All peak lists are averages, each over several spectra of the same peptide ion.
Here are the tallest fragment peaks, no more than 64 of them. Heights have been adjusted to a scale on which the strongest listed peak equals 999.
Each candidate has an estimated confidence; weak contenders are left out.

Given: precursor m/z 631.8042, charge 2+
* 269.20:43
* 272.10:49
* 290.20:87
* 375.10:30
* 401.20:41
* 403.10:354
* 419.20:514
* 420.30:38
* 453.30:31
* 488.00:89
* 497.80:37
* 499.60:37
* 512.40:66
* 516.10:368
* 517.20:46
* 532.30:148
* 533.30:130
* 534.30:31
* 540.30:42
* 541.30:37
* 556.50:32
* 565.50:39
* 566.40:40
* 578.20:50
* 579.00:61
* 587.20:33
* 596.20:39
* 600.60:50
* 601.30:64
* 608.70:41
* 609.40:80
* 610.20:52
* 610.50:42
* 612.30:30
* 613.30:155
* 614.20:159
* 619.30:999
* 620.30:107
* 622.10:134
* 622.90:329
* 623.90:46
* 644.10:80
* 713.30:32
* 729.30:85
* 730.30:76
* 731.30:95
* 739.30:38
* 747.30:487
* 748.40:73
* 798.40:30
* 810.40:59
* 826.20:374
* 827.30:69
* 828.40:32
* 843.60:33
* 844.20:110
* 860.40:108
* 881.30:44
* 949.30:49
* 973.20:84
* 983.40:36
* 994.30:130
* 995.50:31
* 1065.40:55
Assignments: y2-H2O (272.10), y2 (290.20), a3 (375.10), y3-H2O (401.20), b3 (403.10), y3 (419.20), y3 iso1 (420.30), b4 (516.10), b4 iso1 (517.20), y4 (532.30), y5-H2O (601.30), y5 (619.30), y5 iso1 (620.30), precursor-H2O^2+ (622.90), b6-H2O (713.30), y6-H2O (729.30), b6 (731.30), y6 (747.30), y6 iso1 (748.40), b7 (844.20), y7 (860.40), b8 (973.20)
Assignment: Q[Gln->pyro-Glu]QYLQSIEDR [0.99]
Calculated mass: 1261.5939 Da; Intensity explained: 61%; Bond coverage: 6 of 9; Protein: Succinate dehydrogenase [ubiquinone] iron-sulfur subunit, mitochondrial (Sdhb, P21913); Protein positions: 170-179; Organism: Rattus norvegicus; Residues the ladder does not order: Q1-Y3, D9-R10

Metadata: The sample was obtained from Rattus norvegicus. Fragmentation: CID. Fragment m/z values are accurate only to about 0.5.